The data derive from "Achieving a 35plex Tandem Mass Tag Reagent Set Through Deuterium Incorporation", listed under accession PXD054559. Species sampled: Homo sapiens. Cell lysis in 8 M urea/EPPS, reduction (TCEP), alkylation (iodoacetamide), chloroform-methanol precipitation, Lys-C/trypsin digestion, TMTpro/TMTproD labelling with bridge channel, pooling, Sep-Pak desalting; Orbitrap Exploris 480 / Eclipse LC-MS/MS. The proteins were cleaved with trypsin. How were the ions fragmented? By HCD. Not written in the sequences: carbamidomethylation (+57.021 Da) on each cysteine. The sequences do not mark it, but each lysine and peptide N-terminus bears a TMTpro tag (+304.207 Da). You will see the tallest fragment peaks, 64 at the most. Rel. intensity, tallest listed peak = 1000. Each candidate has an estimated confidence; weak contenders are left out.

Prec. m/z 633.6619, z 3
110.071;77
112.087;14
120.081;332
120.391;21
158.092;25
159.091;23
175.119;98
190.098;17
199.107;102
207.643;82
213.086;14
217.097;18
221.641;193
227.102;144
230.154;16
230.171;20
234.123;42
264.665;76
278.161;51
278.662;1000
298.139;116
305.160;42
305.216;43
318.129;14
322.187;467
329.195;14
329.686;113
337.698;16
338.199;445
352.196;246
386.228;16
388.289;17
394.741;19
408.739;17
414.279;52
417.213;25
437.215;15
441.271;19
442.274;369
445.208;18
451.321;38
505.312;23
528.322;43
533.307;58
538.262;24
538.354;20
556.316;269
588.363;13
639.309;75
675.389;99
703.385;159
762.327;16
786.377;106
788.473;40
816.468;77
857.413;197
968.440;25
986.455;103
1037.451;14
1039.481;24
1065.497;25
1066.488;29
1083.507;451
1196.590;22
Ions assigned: 175.119 (y1+ +R), 322.187 (y2+ +F), 437.215 (y3+ +D), 538.262 (y4+ +T), 639.309 (y5+ +T), 786.377 (y6+ +F), 857.413 (y7+ +A), 986.455 (y8+ +E), 1083.507 (y9+ +P), 1196.590 (y10+ +L), 442.274 (b1+ +H), 221.641 (b1++), 556.316 (b2+ +N), 278.662 (b2++), 703.385 (b3+ +F), 352.196 (b3++), 816.468 (b4+ +L), 408.739 (b4++), 158.092 (y1-NH3+), 305.160 (y2-NH3+), 968.440 (y8-H2O+), 1065.497 (y9-H2O+), 1066.488 (y9-NH3+), 414.279 (a1+), 528.322 (a2+), 675.389 (a3+), 788.473 (a4+), 199.107 (PE-CO internal), 227.102 (PE internal), 298.139 (PEA internal), 318.129 (TTD internal), 445.208 (PEAF internal), 110.071 (immonium H), 112.087 (immonium R-NH3), 120.081 (immonium F), 305.216 (cleaved tag)
Peptide call: HNFLPEAFTTDFR, 99%
Elemental formula: C82[13C]7H128N20[15N]2O24; Mass error: -0.5 ppm; Intensity explained: 80%; Source protein: ER degradation-enhancing alpha-mannosidase-like protein 3 (EDEM3, Q9BZQ6); Taxon: Homo sapiens; Order not shown by the fragments: none